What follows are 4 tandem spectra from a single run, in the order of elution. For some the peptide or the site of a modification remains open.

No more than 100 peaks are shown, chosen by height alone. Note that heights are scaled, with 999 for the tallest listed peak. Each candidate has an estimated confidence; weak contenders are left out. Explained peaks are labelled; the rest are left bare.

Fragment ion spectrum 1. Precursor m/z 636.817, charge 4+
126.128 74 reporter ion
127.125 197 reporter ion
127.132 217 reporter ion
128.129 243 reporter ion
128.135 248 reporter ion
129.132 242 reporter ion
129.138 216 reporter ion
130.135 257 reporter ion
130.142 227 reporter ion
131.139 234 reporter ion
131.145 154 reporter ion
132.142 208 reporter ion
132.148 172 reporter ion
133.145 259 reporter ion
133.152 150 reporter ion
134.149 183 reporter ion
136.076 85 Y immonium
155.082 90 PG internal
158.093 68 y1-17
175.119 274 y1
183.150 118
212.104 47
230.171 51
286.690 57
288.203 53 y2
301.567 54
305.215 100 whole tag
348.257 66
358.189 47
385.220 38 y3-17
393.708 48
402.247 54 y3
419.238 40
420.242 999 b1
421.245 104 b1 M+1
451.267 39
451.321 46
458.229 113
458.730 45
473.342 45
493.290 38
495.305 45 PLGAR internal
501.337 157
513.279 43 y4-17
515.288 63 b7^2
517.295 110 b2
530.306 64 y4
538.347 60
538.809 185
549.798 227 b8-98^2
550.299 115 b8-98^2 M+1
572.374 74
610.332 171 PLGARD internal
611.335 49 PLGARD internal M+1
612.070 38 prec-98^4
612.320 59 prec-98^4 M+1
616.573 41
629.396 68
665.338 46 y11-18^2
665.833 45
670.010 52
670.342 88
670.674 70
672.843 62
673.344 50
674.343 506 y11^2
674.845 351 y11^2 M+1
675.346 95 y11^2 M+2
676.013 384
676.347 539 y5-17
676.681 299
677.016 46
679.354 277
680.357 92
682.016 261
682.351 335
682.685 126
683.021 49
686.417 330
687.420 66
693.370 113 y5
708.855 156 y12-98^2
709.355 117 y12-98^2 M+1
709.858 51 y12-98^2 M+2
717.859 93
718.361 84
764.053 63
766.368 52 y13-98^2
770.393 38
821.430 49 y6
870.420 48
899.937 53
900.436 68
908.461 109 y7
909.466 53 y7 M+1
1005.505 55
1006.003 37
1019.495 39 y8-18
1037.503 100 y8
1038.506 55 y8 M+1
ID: (+304.21)-DPLGARDS(+79.97)PGRESQYQNLR via the M+1 peak (very strong)
Theoretical neutral mass: 2542.2250 Da | Taxon: Mus musculus | Measured neutral mass: 2543.239 Da (M+1 peak) | Residues the ladder does not order: L3-D7, P9-R11

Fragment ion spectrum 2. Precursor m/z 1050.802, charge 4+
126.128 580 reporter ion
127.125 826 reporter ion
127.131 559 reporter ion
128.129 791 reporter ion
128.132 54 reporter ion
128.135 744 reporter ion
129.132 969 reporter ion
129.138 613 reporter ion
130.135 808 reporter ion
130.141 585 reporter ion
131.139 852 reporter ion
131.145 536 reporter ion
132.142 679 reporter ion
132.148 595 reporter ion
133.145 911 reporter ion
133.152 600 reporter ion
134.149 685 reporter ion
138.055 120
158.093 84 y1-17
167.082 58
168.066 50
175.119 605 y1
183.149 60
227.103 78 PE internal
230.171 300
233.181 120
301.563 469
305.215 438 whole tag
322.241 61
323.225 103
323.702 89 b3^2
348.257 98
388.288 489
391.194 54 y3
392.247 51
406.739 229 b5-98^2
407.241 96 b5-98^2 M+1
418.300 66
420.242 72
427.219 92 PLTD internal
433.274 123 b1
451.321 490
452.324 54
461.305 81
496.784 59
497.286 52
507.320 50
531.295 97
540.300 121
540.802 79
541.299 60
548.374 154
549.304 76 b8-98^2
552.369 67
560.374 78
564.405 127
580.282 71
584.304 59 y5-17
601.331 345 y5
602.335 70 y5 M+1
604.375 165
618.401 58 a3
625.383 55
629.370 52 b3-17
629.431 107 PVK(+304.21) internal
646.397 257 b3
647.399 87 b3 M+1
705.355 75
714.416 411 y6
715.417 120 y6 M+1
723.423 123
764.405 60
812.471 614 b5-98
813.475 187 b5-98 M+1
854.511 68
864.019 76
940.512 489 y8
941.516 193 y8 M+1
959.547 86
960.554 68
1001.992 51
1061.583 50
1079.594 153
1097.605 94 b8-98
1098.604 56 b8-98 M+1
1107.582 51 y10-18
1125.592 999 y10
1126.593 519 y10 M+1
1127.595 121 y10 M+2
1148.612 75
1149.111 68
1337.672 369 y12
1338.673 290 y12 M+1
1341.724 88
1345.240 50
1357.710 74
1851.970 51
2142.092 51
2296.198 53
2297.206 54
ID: (+304.21)-QGRPS(+79.97)PTSPVK(+304.21)PS(+79.97)SPASK(+304.21)PDGQPELPLTDR via the M+1 peak (weak) or (+304.21)-QGRPS(+79.97)PTS(+79.97)PVK(+304.21)PSSPASK(+304.21)PDGQPELPLTDR via the M+1 peak (very weak) or (+304.21)-QGRPS(+79.97)PTSPVK(+304.21)PSS(+79.97)PASK(+304.21)PDGQPELPLTDR via the M+1 peak (very weak) or (+304.21)-QGRPS(+79.97)PT(+79.97)SPVK(+304.21)PSSPASK(+304.21)PDGQPELPLTDR via the M+1 peak (very weak)
Taxon: Mus musculus | Measured neutral mass: 4199.179 Da (M+1 peak)

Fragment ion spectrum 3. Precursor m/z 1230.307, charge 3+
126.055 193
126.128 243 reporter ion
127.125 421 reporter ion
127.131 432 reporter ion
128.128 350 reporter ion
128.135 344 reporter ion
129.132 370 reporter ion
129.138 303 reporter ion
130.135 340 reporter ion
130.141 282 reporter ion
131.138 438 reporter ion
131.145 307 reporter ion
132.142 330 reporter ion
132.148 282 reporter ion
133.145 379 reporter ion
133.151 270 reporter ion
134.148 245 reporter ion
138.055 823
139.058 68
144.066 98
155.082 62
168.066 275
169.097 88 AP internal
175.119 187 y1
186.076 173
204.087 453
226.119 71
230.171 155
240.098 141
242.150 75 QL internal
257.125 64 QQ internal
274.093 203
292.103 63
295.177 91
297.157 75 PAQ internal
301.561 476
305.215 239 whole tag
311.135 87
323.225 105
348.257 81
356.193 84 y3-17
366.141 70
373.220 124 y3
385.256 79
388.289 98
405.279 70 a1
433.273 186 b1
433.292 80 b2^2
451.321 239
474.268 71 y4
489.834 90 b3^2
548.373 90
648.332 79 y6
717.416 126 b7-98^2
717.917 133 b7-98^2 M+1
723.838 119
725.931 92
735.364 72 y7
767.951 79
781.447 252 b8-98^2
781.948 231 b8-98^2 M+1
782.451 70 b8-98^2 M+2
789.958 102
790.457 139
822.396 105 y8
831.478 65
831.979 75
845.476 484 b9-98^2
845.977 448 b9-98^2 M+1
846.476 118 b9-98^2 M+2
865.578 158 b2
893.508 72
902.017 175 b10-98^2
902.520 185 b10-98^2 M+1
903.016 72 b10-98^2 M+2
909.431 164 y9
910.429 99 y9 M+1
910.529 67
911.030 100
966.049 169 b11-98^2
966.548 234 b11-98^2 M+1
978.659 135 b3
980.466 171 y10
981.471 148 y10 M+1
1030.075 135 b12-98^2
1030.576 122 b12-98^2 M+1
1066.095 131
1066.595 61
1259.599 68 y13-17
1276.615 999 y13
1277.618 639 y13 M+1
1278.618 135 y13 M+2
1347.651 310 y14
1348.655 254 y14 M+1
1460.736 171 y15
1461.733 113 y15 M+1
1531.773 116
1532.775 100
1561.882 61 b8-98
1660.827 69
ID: (+304.21)-QK(+304.21)IS(+79.97)EEQQQLQQALAPAQASSSSSTPTR via the M+1 peak (very strong)
Theoretical neutral mass: 3686.8762 Da | Taxon: Mus musculus | Measured neutral mass: 3687.899 Da (M+1 peak) | Residues the ladder does not order: S4-A13, P16-Q18, P26-T27

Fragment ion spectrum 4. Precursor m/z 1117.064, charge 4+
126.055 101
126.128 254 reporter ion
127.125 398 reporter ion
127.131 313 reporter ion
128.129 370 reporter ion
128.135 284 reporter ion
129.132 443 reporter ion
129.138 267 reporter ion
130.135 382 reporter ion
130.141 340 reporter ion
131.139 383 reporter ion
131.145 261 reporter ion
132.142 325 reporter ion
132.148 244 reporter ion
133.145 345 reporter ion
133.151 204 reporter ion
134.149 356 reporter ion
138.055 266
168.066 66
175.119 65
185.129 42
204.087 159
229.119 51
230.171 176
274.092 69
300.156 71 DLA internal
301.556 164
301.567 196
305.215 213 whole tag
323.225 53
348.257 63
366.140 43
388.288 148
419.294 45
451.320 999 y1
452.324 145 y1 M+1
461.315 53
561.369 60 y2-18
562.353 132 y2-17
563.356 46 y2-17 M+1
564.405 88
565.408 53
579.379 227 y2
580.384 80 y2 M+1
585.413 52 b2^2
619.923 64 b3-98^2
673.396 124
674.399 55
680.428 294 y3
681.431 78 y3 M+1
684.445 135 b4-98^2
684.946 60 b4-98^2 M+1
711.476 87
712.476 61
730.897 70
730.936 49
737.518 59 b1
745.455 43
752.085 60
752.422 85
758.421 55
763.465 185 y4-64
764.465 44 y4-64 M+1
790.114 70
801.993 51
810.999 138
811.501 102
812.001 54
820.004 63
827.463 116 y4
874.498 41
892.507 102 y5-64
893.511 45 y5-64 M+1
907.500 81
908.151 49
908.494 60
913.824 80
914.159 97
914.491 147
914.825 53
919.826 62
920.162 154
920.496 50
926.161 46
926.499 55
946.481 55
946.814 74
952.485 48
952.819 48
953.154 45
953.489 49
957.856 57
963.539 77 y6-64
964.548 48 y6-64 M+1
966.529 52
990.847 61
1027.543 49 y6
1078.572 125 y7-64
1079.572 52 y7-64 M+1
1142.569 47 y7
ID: (+304.21)-K(+304.21)K(+304.21)S(+79.97)EPSS(+79.97)PDHGSSAIEQDLAALDAEM(+15.99)TQK(+304.21) via the M+2 peak (weak) or (+304.21)-K(+304.21)K(+304.21)S(+79.97)EPSSPDHGS(+79.97)SAIEQDLAALDAEM(+15.99)TQK(+304.21) via the M+2 peak (very weak) or (+304.21)-K(+304.21)K(+304.21)S(+79.97)EPSSPDHGSS(+79.97)AIEQDLAALDAEM(+15.99)TQK(+304.21) via the M+2 peak (very weak) or (+304.21)-K(+304.21)K(+304.21)S(+79.97)EPS(+79.97)SPDHGSSAIEQDLAALDAEM(+15.99)TQK(+304.21) via the M+2 peak (very weak)
Measured neutral mass: 4464.227 Da (M+2 peak)

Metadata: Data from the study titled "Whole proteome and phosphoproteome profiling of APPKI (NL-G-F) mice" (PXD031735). Species of origin: Mus musculus. Conditions of this sample: material: brain. Proteins were proteolysed with trypsin. Mass spectrometer Q Exactive HF, fragmentation HCD.